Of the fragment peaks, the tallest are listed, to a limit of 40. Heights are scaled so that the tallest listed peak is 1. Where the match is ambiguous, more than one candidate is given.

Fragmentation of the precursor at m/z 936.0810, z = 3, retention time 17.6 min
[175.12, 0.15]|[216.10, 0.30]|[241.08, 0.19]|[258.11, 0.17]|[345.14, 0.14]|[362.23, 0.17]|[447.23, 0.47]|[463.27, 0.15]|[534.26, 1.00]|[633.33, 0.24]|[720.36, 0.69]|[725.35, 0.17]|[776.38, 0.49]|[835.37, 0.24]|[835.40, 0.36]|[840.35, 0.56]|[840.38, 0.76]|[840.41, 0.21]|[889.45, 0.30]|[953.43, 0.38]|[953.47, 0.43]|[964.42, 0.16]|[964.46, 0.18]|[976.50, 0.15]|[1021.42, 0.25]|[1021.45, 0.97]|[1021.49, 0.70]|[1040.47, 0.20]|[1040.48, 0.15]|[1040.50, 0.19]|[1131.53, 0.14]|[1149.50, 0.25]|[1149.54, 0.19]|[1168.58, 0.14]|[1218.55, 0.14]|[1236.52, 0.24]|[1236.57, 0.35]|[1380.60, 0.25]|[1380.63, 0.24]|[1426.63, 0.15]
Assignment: [+304.2054]-GTM[+15.9949]DDISQEEGSSQGEDSVSGSQR
Certainty: confident
PTMs: an iTRAQ 8-plex tag on the N-terminus and oxidation on M3; Chemical formula: C101[13C]7H176N33[15N]O51S; Calculated mass: 2805.2150 Da; Error: +2.2 ppm; Bonds covered: 16 of 23; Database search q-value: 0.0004; From protein: Structural maintenance of chromosomes protein (SMC1A, A0ABI7W7H7)
Peak assignments:
  175.12 y1+
  216.10 internal SQ
  258.11 internal QE
  345.14 internal SQE
  362.23 b1+
  447.23 y4+
  534.26 y5+
  633.33 y6+
  720.36 y7+
  725.35 b4+
  835.40 y8+
  840.38 b5+
  953.47 b6+
  964.42 y9+
  1021.45 y10+
  1040.48 b7+
  1149.50 y11+
  1218.55 y12-H2O+
  1236.57 y12+
  1380.60 y14+
  1426.63 b10+

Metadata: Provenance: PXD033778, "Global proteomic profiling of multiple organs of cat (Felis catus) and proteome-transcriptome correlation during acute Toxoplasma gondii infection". The biological material was derived from Felis catus. Sample conditions: time: 7 days post-infection. Digestion protease: trypsin. Which instrument? TripleTOF 5600.